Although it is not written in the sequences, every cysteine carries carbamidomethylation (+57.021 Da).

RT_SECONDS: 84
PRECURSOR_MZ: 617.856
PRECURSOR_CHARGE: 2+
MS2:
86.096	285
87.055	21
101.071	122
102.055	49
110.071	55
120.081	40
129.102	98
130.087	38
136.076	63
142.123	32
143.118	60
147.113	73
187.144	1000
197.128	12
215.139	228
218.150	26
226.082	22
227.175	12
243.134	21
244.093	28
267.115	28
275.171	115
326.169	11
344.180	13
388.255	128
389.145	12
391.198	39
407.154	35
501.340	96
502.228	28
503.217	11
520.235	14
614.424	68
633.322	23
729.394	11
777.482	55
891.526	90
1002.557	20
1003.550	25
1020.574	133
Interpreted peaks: 147.11 (y1), 218.15 (y2), 275.17 (y3), 388.26 (y4), 501.34 (y5), 614.42 (y6), 777.48 (y7), 891.53 (y8), 1020.57 (y9), 215.14 (b2), 344.18 (b3), 129.10 (y1-H2O), 130.09 (y1-NH3), 1002.56 (y9-H2O), 1003.55 (y9-NH3), 197.13 (b2-H2O), 326.17 (b3-H2O), 187.14 (a2), 226.08 (internal EN-H2O), 227.18 (internal LL), 243.13 (internal LE), 244.09 (internal EN), 389.15 (internal ENY-H2O), 391.20 (internal NYL), 407.15 (internal ENY), 86.10 (immonium L/I), 87.06 (immonium N), 102.06 (immonium E), 136.08 (immonium Y)
ID: TLENYLLLGAK - secure, 99%
Modifications: none
Formula: C57H95N13O17
Protein: Glyceraldehyde-3-phosphate dehydrogenase (gapA, P55971)
Protein's organism: Helicobacter pylori
Observed mass: 1233.697 Da

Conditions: Conditions of this sample: organism: Helicobacter pylori. Enzymatic digestion was performed using trypsin.